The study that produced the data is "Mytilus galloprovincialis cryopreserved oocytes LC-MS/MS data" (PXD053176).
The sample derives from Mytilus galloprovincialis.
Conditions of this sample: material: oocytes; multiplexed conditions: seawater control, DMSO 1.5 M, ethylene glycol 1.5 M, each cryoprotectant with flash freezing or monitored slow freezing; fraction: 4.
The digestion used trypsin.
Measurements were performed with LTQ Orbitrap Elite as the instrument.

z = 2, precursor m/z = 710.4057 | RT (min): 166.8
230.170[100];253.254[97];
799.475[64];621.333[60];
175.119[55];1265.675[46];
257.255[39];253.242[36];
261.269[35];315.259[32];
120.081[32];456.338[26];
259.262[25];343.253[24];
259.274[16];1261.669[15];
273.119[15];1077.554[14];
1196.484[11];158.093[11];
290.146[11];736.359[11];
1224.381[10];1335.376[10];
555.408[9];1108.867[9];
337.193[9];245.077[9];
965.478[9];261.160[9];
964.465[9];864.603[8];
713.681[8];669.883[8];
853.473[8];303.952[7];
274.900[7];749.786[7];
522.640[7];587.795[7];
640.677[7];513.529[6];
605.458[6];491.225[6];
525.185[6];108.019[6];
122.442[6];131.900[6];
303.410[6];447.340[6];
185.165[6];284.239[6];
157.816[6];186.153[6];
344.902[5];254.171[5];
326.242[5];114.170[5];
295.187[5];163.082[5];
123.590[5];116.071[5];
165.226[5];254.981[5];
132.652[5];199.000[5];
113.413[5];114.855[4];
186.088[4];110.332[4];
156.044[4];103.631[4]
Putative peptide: [TMT6plex]-ILVEDLFADR
Est. probability: 0.99
Mods: a TMT 6/10/11-plex tag on the N-terminus
Calculated mass: 1418.7972 Da
Mass error: -0.3 ppm
Share of listed intensity explained: 44%
Cleavages seen: 7 of 9
From protein: U5 small nuclear ribonucleoprotein 200 kDa helicase (MGAL_10B073814, A0A8B6CVL6)
Residues: 796-805
Protein's organism: Mytilus galloprovincialis
Neutral mass: 1418.797 Da
Peaks accounted for:
ion	m/z
immonium F	120.081
y1-NH3	158.093
y1	175.119
intact tag	230.170
y2-NH3	273.119
y2	290.146
a1	315.259
b1	343.253
b2	456.338
y4-NH3	491.225
b3	555.408
y5	621.333
y6	736.359
b5	799.475
y8	964.465
y9	1077.554